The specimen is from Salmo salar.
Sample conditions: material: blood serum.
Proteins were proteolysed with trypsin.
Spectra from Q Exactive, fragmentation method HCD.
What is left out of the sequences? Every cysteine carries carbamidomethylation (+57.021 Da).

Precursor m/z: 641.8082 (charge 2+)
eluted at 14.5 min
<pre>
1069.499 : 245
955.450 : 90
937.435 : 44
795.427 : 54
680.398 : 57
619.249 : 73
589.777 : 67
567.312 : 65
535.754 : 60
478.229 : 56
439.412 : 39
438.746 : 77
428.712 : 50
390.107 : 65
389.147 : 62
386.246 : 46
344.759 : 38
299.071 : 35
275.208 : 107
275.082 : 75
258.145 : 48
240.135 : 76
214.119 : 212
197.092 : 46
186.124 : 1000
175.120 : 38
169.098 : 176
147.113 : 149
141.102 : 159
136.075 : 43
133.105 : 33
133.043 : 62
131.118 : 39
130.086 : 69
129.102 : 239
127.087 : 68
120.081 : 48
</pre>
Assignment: NVNCDLYEKK
Estimated confidence: 0.99
Precursor error: -0.4 ppm | Bonds covered: 7 of 9 | Order not shown by the fragments: N1-V2, Y7-E8
Interpreted peaks: 147.113 is y1, 275.208 is y2, 567.312 is y4, 680.398 is y5, 795.427 is y6, 955.450 is y7, 478.229 is y7^2, 1069.499 is y8, 214.119 is b2, 129.102 is y1-18, 130.086 is y1-17, 197.092 is b2-17, 186.124 is a2, 240.135 is int EK-18, 258.145 is int EK, 275.082 is int NC, 389.147 is int CDL, 390.107 is int NCD, 133.043 is immonium C(cam), 136.075 is immonium Y